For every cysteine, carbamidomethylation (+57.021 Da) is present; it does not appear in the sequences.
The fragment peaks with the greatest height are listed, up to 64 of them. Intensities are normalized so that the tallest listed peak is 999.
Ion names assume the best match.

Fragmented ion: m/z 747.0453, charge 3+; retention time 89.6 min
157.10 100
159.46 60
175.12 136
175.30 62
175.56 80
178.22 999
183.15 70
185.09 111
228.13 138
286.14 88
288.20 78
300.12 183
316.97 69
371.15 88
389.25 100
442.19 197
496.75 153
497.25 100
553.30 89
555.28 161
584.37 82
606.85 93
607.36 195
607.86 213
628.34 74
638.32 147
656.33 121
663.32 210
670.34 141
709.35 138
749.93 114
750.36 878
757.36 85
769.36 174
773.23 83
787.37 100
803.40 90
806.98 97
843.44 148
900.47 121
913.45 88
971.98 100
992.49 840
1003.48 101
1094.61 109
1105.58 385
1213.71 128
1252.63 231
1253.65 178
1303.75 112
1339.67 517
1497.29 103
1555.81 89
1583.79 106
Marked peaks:
y1	175.12
y2	288.20
y3	389.25
y5	663.32
y6	750.36
y7	992.49
y7^2	496.75
y8	1105.58
y8^2	553.30
y9	1252.63
y10	1339.67
y10^2	670.34
y12	1583.79
b2	185.09
b3	300.12
b4	371.15
b5	442.19
b6	555.28
b7	656.33
b8	787.37
b7-H2O	638.32
b8-H2O	769.36
a2	157.10
Proposed peptides:
- PSDAALTMLSFIK(+114.04)SNCTLR 0.99
PTMs: a diglycine remnant of ubiquitin on K13
Molecular formula: C95H159N27O31S2
Precursor error: +0.2 ppm
Protein match: E3 ubiquitin-protein ligase RNF213 (RNF213, Q63HN8)
Position in protein: 1721-1739
Protein's organism: Homo sapiens

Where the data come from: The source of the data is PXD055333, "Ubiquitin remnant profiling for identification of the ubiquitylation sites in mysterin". Species: Homo sapiens. Recorded for this sample: strain: HEK293T; material: cells; genotype: mysterin wild type overexpression; extract: K-ε-GG ubiquitin remnant peptide enrichment. The sample was digested using trypsin. Measured on Orbitrap Fusion Lumos (HCD).